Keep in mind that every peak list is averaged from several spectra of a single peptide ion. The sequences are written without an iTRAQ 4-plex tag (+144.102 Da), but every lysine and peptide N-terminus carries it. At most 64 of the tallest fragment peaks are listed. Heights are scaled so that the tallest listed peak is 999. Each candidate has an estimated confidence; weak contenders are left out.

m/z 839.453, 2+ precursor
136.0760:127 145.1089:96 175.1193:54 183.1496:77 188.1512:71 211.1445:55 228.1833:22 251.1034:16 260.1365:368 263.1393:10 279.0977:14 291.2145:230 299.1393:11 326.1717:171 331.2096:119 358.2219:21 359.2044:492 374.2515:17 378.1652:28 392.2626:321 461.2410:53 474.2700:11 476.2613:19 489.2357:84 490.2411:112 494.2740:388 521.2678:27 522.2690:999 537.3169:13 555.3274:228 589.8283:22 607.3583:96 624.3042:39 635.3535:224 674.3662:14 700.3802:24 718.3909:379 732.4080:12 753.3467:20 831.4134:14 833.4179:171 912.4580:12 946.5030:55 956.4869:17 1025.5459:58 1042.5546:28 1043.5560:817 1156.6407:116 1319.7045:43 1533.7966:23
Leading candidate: DVYLPIDYYTK (very high)
Formula: C75[13C]6H120N14[15N]2O22
Theoretical neutral mass: 1676.8905 Da
Backbone bonds with an ion: 10 of 10
Ions assigned: {"Imm-Y": 136.08, "tag ion": 145.11, "int LP-CO": 183.15, "int LP": 211.14, "int DY-CO": 251.10, "b1": 260.14, "int VY": 263.14, "int DY": 279.10, "y1": 291.21, "int PID": 326.17, "a2": 331.21, "b2": 359.20, "y2-H2O": 374.25, "y2": 392.26, "int PIDY": 489.24, "a3": 494.27, "b3": 522.27, "y3-H2O": 537.32, "y3": 555.33, "a4": 607.36, "b4": 635.35, "y4-H2O": 700.38, "y4": 718.39, "b5": 732.41, "int PIDYYT": 753.35, "y5": 833.42, "y6": 946.50, "y7-H2O": 1025.55, "y7": 1043.56, "y8": 1156.64, "y9": 1319.70}

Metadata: This sample is of Plasmodium falciparum origin. Fragmentation by HCD.